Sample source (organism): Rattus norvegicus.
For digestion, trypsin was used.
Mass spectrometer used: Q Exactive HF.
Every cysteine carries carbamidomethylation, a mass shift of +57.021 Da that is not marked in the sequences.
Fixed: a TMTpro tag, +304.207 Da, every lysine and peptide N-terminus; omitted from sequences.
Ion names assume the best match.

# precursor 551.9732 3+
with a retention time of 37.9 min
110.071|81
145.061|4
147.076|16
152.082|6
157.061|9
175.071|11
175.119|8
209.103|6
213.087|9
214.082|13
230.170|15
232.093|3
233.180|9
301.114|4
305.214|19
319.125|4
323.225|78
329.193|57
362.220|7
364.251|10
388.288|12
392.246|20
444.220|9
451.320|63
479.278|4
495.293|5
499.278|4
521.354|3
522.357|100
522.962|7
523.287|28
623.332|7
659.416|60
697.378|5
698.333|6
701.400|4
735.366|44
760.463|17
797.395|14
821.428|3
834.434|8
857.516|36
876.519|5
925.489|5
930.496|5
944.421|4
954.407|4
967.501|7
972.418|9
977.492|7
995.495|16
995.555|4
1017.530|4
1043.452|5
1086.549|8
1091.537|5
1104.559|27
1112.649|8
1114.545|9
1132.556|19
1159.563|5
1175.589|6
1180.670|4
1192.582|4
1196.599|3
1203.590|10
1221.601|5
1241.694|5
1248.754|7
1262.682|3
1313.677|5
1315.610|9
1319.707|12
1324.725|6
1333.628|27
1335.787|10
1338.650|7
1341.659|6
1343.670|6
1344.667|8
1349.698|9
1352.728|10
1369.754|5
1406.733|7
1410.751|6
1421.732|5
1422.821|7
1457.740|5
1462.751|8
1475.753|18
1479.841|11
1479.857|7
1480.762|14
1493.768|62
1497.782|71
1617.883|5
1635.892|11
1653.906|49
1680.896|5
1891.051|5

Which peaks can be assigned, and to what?
| m/z | ion |
|---|---|
| 451.320 | y1 |
| 522.357 | y2 |
| 659.416 | y3 |
| 760.463 | y4 |
| 857.516 | y5 |
| 392.246 | b1 |
| 479.278 | b2 |
| 623.332 | b4 |
| 797.395 | b6 |
| 995.495 | b8 |
| 1132.556 | b9 |
| 1203.590 | b10 |
| 977.492 | b8-H2O |
| 1114.545 | b9-H2O |
| 364.251 | a1 |
| 967.501 | a8 |
| 1104.559 | a9 |
| 1175.589 | a10 |
| 1653.906 | prec |
| 214.082 | internal-SGS-H2O |
| 232.093 | internal-SGS |
| 319.125 | internal-SGSS |
| 110.071 | immonium H |
| 305.214 | cleaved tag |

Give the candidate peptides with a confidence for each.
SSGSSSPTHAK (0.99)